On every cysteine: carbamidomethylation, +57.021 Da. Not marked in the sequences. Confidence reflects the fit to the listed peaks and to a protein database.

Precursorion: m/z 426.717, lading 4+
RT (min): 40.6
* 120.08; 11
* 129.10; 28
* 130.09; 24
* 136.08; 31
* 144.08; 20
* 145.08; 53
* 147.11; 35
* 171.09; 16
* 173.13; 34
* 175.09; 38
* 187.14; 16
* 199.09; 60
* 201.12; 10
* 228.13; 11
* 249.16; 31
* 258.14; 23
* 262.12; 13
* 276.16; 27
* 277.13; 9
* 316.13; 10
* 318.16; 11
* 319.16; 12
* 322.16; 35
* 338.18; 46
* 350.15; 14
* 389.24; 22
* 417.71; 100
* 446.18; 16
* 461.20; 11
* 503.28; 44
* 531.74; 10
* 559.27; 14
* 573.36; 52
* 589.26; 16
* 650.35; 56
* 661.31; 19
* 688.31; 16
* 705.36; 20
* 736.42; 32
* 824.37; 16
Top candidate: LSLTLNTHYHADYR - fairly high
PTMs: none | Formula: C76H114N22O23 | Calculated monoisotopic mass: 1702.8427 Da | Cleavages seen: 5 of 13 | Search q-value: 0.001 | Taxon: Saccharomyces cerevisiae | Residues whose order the peaks leave open: L1-S2, L3-N6, T7-H8, H10-D12, Y13-R14
Peak assignments:
* 120.08; 11 [?]
* 129.10; 28 [?]
* 130.09; 24 [?]
* 136.08; 31 [imm(Y)]
* 144.08; 20 [?]
* 145.08; 53 [?]
* 147.11; 35 [?]
* 171.09; 16 [?]
* 173.13; 34 [a2]
* 175.09; 38 [?]
* 187.14; 16 [?]
* 199.09; 60 [?]
* 201.12; 10 [b2]
* 228.13; 11 [?]
* 249.16; 31 [?]
* 258.14; 23 [?]
* 262.12; 13 [?]
* 276.16; 27 [?]
* 277.13; 9 [?]
* 316.13; 10 [?]
* 318.16; 11 [?]
* 319.16; 12 [?]
* 322.16; 35 [?]
* 338.18; 46 [y2]
* 350.15; 14 [?]
* 389.24; 22 [?]
* 417.71; 100 [?]
* 446.18; 16 [?]
* 461.20; 11 [?]
* 503.28; 44 [?]
* 531.74; 10 [y8++]
* 559.27; 14 [?]
* 573.36; 52 [?]
* 589.26; 16 [?]
* 650.35; 56 [?]
* 661.31; 19 [y5]
* 688.31; 16 [?]
* 705.36; 20 [?]
* 736.42; 32 [?]
* 824.37; 16 [y6]

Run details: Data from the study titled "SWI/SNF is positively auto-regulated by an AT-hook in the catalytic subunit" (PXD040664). The sample under study is from Saccharomyces cerevisiae. Recorded for this sample: material: purified SWI/SNF complex bound to nucleosomes; treatment: BS3 crosslinking; dose: 115 uM BS3; time: 2 h crosslinking. Proteins were digested with trypsin. Note that the data were acquired on LTQ Orbitrap Elite with HCD fragmentation.